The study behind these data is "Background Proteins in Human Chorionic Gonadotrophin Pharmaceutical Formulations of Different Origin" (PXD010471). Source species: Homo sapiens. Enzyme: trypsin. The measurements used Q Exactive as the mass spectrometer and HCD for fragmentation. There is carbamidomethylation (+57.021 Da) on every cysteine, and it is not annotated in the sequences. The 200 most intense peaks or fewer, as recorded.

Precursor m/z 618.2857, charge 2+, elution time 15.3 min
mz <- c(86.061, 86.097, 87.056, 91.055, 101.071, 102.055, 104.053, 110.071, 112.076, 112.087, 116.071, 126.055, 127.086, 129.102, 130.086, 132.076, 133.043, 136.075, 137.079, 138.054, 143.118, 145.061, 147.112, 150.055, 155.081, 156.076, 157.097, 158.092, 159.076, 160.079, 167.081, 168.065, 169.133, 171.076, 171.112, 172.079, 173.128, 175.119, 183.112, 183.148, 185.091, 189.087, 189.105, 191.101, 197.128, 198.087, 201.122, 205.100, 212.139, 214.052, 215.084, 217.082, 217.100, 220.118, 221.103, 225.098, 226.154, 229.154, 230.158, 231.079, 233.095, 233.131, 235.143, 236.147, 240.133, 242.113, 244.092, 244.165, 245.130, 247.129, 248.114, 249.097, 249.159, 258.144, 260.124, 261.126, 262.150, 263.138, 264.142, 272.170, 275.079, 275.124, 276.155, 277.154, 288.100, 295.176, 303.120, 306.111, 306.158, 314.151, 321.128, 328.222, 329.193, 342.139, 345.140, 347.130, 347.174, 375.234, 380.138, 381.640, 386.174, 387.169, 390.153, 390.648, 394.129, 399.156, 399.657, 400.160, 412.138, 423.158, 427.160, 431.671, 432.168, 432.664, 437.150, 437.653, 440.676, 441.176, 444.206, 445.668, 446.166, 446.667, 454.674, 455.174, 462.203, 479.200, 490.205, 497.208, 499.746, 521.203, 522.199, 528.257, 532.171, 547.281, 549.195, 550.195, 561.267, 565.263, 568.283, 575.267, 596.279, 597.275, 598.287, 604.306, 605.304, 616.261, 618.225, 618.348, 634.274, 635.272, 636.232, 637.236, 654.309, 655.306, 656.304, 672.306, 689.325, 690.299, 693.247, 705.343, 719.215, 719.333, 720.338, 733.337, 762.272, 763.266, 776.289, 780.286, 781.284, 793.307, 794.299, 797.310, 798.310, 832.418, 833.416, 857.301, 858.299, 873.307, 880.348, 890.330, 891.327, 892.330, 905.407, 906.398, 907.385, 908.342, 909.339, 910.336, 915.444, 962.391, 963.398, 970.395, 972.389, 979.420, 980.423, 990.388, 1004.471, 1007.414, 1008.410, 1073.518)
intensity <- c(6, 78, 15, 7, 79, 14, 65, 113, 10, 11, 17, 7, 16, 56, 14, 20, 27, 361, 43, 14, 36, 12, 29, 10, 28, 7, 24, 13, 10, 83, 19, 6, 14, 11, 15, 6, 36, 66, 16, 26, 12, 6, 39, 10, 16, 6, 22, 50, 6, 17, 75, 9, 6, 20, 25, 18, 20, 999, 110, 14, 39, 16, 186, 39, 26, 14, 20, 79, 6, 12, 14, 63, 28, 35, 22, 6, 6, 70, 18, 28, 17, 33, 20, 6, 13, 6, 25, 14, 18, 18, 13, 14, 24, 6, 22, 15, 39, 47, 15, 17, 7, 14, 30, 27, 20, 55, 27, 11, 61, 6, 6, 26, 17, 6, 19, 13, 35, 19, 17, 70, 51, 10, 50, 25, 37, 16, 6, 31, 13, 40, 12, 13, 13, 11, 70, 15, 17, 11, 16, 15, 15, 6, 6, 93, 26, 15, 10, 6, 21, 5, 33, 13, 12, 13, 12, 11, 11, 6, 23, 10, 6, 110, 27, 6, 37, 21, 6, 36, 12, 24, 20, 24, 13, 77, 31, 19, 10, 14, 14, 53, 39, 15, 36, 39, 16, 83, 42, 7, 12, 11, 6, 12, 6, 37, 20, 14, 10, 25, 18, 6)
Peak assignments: [(229.15, "y2"), (328.22, "y3"), (561.27, "y10++"), (275.08, "b2"), (412.14, "b3"), (549.20, "b4"), (636.23, "b5"), (693.25, "b6"), (347.13, "b6++"), (780.29, "b7"), (390.65, "b7++"), (908.34, "b8"), (454.67, "b8++"), (1007.41, "b9"), (394.13, "b3-H2O"), (532.17, "b4-NH3"), (762.27, "b7-H2O"), (763.27, "b7-NH3"), (381.64, "b7-H2O++"), (890.33, "b8-H2O"), (445.67, "b8-H2O++"), (990.39, "b9-NH3"), (87.06, "a1"), (521.20, "a4"), (880.35, "a8"), (979.42, "a9"), (86.10, "L/I immonium"), (101.07, "Q immonium"), (110.07, "H immonium"), (133.04, "C(cam) immonium"), (230.16, "y2 isotope"), (446.17, "b8-H2O++ isotope"), (446.67, "b8-H2O++ 2nd isotope"), (455.17, "b8++ isotope"), (550.20, "b4 isotope"), (637.24, "b5 isotope"), (781.28, "b7 isotope"), (891.33, "b8-H2O isotope"), (892.33, "b8-H2O 2nd isotope"), (909.34, "b8 isotope"), (910.34, "b8 2nd isotope"), (980.42, "a9 isotope"), (1008.41, "b9 isotope")]
Putative IDs:
* NCHHSGSQVPL, 0.99
PTMs: only the fixed ones
Mass error: +4.5 ppm
Bonds covered: 9 of 10
Protein's organism: Homo sapiens
Neutral mass: 1234.557 Da
Cleavage: one end was not made by the enzyme
Order taken from the database: P10-L11